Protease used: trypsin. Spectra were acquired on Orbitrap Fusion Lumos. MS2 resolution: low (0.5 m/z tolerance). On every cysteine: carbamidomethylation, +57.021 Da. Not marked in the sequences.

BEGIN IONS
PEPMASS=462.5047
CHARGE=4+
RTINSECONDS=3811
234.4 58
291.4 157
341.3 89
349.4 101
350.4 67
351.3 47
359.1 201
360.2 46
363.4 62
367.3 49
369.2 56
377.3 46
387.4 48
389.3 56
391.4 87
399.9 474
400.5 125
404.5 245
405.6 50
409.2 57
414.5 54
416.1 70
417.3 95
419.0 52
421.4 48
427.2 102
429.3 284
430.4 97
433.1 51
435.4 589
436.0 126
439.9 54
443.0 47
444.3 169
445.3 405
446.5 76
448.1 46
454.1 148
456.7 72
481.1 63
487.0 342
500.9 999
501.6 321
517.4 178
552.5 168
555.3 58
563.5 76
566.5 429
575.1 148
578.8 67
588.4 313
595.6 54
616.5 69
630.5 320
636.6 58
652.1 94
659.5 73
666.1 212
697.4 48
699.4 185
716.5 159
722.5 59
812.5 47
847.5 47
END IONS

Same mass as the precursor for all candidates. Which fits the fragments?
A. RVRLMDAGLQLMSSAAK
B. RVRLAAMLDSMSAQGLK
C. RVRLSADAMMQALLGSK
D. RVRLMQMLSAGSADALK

Option: C; peptide: RVRLSADAMMQALLGSK.

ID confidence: 0.99
What each peak is: 399.9 (b7^2) | 435.4 (b8^2) | 444.3 (b12^3) | 500.9 (b9^2) | 517.4 (y5) | 566.5 (b10^2) | 588.4 (y6) | 630.5 (b11^2) | 666.1 (b12^2) | 699.4 (y7-NH3) | 716.5 (y7) | 722.5 (b13^2) | 847.5 (y8)